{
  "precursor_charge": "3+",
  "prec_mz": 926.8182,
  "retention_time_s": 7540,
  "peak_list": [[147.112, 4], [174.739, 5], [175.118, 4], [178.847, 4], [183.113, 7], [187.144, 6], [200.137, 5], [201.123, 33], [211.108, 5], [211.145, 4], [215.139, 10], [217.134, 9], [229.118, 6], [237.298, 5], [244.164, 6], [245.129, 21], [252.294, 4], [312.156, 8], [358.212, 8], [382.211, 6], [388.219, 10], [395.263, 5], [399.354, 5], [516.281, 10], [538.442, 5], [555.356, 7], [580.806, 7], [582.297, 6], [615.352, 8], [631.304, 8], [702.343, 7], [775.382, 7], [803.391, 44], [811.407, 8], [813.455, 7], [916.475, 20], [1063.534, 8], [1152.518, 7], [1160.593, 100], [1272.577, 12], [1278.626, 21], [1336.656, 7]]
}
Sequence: no peptide assigned
Neutral mass: 2777.433 Da

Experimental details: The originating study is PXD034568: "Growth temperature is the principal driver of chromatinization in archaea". Conditions of this sample: organism: Methanomassiliicoccus luminyensis; strain: DSM 25720; material: cells; extract: whole cell extract; time: 10 days growth. The protein sample was treated with trypsin for digestion. Instrument = Q Exactive; fragmentation = HCD.